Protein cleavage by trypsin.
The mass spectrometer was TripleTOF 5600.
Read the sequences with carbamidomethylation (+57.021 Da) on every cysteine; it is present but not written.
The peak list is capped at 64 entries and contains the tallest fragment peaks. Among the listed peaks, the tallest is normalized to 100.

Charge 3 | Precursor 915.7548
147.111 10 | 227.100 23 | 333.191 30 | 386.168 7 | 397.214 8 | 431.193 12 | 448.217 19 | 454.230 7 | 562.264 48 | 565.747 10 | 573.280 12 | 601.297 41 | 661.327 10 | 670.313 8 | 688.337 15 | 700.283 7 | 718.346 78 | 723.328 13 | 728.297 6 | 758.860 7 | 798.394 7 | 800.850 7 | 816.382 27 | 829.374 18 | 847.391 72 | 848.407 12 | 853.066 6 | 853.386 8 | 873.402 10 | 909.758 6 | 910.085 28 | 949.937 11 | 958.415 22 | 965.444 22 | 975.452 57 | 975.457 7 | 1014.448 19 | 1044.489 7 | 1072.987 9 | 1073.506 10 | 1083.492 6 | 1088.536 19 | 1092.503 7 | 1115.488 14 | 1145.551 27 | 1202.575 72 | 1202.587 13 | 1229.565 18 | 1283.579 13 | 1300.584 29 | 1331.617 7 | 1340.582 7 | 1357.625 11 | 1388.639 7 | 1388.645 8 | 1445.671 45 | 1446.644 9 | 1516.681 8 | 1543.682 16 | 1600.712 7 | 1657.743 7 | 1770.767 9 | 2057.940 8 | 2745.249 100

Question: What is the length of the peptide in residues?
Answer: The peptide is 29 residues long.

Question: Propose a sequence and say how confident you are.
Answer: GLPEGFSGAGGNANAGGEGGLQEGVNDWK
Match confidence: confident
Not ruled out: none

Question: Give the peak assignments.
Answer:
| m/z | ion |
|---|---|
| 147.111 | y1 |
| 333.191 | y2 |
| 448.217 | y3 |
| 562.264 | y4 |
| 661.327 | y5 |
| 718.346 | y6 |
| 847.391 | y7 |
| 975.452 | y8 |
| 1088.536 | y9 |
| 1145.551 | y10 |
| 573.280 | y10^2 |
| 1202.575 | y11 |
| 1331.617 | y12 |
| 1388.645 | y13 |
| 1445.671 | y14 |
| 723.328 | y14^2 |
| 1516.681 | y15 |
| 758.860 | y15^2 |
| 965.444 | y20^2 |
| 2057.940 | y22 |
| 1072.987 | y23^2 |
| 397.214 | b4 |
| 454.230 | b5 |
| 601.297 | b6 |
| 688.337 | b7 |
| 816.382 | b9 |
| 873.402 | b10 |
| 1044.489 | b12 |
| 1229.565 | b14 |
| 1300.584 | b15 |
| 1357.625 | b16 |
| 1543.682 | b18 |
| 1600.712 | b19 |
| 1657.743 | b20 |
| 431.193 | y3-NH3 |
| 829.374 | y7-H2O |
| 958.415 | y8-NH3 |
| 670.313 | b7-H2O |
| 798.394 | b9-H2O |
| 1283.579 | b15-NH3 |
| 1340.582 | b16-NH3 |
| 909.758 | precursor-H2O^3 |
| 910.085 | precursor-NH3^3 |
| 2745.249 | precursor |
| 227.100 | int. PE |
| 386.168 | int. GVND |

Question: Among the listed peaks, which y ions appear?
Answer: y1, y2, y3, y4, y5, y6, y7, y8, y9, y10, y11, y12, y13, y14, y15, y20, y22 and y23.